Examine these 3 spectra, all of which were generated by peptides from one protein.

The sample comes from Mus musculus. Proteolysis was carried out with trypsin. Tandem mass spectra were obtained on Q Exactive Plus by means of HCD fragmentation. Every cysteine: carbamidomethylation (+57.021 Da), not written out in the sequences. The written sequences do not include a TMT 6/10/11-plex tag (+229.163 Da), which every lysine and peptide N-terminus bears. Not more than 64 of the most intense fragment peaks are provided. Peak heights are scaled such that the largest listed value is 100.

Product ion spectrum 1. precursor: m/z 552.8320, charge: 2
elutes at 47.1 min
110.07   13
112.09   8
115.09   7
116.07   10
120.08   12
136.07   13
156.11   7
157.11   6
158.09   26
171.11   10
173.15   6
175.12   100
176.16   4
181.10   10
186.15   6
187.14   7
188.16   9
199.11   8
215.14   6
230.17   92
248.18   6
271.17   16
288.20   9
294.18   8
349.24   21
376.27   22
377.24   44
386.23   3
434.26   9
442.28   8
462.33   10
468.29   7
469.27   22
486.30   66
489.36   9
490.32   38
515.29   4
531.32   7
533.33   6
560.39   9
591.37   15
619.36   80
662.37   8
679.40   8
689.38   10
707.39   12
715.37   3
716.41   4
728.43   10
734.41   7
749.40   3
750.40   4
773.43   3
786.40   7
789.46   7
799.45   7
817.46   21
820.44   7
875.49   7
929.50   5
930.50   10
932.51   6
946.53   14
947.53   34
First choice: FLEPTLR - 99%
Peaks accounted for: 175.12 -> y(1); 288.20 -> y(2); 486.30 -> y(4); 728.43 -> y(6); 377.24 -> b(1); 490.32 -> b(2); 619.36 -> b(3); 716.41 -> b(4); 817.46 -> b(5); 157.11 -> y(1)-H2O; 158.09 -> y(1)-NH3; 271.17 -> y(2)-NH3; 468.29 -> y(4)-H2O; 469.27 -> y(4)-NH3; 799.45 -> b(5)-H2O; 349.24 -> a(1); 462.33 -> a(2); 591.37 -> a(3); 789.46 -> a(5); 171.11 -> int. PT-CO; 181.10 -> int. PT-H2O; 187.14 -> int. TL-CO; 199.11 -> int. PT; 215.14 -> int. TL; 112.09 -> imm R-NH3; 120.08 -> imm F; 230.17 -> tag ion

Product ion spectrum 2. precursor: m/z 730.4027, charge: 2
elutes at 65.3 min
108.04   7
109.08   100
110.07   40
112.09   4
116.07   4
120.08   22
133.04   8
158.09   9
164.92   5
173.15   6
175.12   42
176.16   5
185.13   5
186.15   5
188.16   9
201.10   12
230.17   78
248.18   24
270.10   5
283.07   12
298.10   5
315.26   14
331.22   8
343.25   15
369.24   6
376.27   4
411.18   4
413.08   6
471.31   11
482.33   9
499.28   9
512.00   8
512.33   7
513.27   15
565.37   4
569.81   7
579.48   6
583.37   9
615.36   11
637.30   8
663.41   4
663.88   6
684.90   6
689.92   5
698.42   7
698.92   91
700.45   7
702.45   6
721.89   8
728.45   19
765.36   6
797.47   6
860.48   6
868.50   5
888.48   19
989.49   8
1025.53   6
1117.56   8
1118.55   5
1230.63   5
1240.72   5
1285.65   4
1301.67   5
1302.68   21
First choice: LQSGICHLFR - 99%
Peaks accounted for: 175.12 -> y(1); 989.49 -> y(8); 1117.56 -> y(9); 343.25 -> b(1); 471.31 -> b(2); 615.36 -> b(4); 728.45 -> b(5); 888.48 -> b(6); 1025.53 -> b(7); 513.27 -> b(7)^2; 569.81 -> b(8)^2; 158.09 -> y(1)-NH3; 315.26 -> a(1); 700.45 -> a(5); 860.48 -> a(6); 721.89 -> prec-NH3^2; 411.18 -> int. ICH; 110.07 -> imm H; 112.09 -> imm R-NH3; 120.08 -> imm F; 133.04 -> imm C(cam); 230.17 -> tag ion

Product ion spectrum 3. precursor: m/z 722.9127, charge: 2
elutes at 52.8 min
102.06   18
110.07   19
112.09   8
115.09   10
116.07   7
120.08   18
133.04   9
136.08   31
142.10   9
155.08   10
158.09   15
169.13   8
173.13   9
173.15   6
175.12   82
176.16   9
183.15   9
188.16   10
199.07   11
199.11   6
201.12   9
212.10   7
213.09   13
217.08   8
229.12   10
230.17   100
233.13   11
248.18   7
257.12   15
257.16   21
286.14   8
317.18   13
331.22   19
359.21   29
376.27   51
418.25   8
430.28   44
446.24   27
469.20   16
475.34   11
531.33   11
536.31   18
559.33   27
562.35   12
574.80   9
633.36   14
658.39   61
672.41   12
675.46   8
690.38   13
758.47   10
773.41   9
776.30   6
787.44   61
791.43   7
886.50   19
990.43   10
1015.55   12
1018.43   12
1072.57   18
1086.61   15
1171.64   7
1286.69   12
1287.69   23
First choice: ESIIDVEGVVR - 99%
Peaks accounted for: 175.12 -> y(1); 430.28 -> y(4); 658.39 -> y(6); 773.41 -> y(7); 1086.61 -> y(10); 359.21 -> b(1); 446.24 -> b(2); 559.33 -> b(3); 672.41 -> b(4); 787.44 -> b(5); 886.50 -> b(6); 1015.55 -> b(7); 1072.57 -> b(8); 1171.64 -> b(9); 158.09 -> y(1)-NH3; 257.16 -> y(2)-NH3; 331.22 -> a(1); 418.25 -> a(2); 531.33 -> a(3); 173.13 -> int. SI-CO; 201.12 -> int. SI; 229.12 -> int. ID; 286.14 -> int. VEG; 102.06 -> imm E; 112.09 -> imm R-NH3; 230.17 -> tag ion

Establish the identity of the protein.
Aspartate--tRNA ligase, cytoplasmic (Dars1, Q922B2).

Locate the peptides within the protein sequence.
ESIIDVEGVVR (111-121), LQSGICHLFR (198-207), FLEPTLR (339-345).

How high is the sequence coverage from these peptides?
The sequence coverage is 28 of 501 residues, equal to 6%.